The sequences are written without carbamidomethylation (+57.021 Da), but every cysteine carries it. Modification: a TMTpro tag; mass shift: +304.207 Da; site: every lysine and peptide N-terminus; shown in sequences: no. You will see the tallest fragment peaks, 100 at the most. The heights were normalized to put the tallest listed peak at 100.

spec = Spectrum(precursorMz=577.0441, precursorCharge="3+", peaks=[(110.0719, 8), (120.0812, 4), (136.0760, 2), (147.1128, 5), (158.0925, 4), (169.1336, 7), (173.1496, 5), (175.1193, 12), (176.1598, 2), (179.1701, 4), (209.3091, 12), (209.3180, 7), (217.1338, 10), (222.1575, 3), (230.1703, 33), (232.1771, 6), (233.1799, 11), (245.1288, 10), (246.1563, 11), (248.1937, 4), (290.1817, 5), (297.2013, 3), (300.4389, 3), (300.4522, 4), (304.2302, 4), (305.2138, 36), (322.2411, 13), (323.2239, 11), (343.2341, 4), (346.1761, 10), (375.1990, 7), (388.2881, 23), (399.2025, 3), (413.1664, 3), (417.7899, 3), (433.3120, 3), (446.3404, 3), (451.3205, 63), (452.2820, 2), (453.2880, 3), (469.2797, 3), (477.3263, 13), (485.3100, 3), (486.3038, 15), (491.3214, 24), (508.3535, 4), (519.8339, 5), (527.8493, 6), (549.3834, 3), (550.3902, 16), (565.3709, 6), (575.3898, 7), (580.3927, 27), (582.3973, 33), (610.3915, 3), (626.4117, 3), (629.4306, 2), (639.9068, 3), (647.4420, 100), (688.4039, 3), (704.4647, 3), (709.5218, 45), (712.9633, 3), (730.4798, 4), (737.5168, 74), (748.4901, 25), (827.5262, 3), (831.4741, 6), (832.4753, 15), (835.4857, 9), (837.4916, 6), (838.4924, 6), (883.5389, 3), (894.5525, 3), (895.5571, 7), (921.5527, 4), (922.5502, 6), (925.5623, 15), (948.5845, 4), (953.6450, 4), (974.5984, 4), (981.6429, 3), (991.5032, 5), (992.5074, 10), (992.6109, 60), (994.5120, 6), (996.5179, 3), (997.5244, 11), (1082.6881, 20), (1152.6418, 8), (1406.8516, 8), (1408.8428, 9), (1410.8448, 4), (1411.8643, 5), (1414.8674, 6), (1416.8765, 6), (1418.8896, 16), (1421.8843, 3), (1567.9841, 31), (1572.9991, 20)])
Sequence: KPFTPVK (0.99)
Modified residues: only the fixed ones
Molecular formula: C64[13C]21H140N12[15N]6O18
Calculated mass: 1728.1120 Da
Precursor mass error: -0.9 ppm
Matched intensity: 47%
Cleavages seen: 6 of 6
Protein match: Phenylalanine--tRNA ligase alpha subunit (FARSA, Q9Y285)
Residues: 343-349
Organism: Homo sapiens
Neutral mass: 1728.110 Da
Residues the ladder does not order: none
Fragment matches: 451.3205: y1, 550.3902: y2, 647.4420: y3, 748.4901: y4, 895.5571: y5, 992.6109: y6, 737.5168: b1, 417.7899: b2^2, 981.6429: b3, 491.3214: b3^2, 1082.6881: b4, 639.9068: b6^2, 433.3120: y1-H2O, 629.4306: y3-H2O, 730.4798: y4-H2O, 974.5984: y6-H2O, 709.5218: a1, 953.6450: a3, 217.1338: internal PF-CO, 245.1288: internal PF, 346.1761: internal PFT, 120.0812: immonium F, 305.2138: cleaved tag

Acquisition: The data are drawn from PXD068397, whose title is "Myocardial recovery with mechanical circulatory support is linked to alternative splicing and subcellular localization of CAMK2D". Sample origin: Homo sapiens. Proteolysis: trypsin. Acquisition was done on Q Exactive HF-X. Peaks come from MaxQuant's processed lists, in which most multiply charged fragments are given as 1+.